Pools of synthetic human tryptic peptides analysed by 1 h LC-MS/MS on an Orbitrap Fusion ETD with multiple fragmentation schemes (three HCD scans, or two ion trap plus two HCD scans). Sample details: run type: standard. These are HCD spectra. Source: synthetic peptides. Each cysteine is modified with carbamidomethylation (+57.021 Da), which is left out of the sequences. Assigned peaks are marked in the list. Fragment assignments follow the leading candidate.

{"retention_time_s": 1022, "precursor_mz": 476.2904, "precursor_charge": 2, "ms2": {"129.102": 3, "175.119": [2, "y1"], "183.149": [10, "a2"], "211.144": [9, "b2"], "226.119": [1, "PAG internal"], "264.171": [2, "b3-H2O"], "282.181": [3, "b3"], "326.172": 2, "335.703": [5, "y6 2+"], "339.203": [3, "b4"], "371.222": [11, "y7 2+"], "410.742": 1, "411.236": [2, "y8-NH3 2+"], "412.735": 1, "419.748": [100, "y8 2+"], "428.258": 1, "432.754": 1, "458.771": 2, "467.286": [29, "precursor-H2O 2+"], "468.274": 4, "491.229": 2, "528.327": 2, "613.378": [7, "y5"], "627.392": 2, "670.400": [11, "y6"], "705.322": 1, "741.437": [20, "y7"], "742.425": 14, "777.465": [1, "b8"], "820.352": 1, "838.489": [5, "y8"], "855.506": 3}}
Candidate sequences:
  LPAGPKVNR [99%]
Modified residues: none | Formula: C42H74N14O11 | Precursor error: +0.1 ppm | Matched intensity: 84% | Cleavages seen: 5 of 8 | Neutral mass: 950.566 Da | Residues the ladder does not order: P5-N8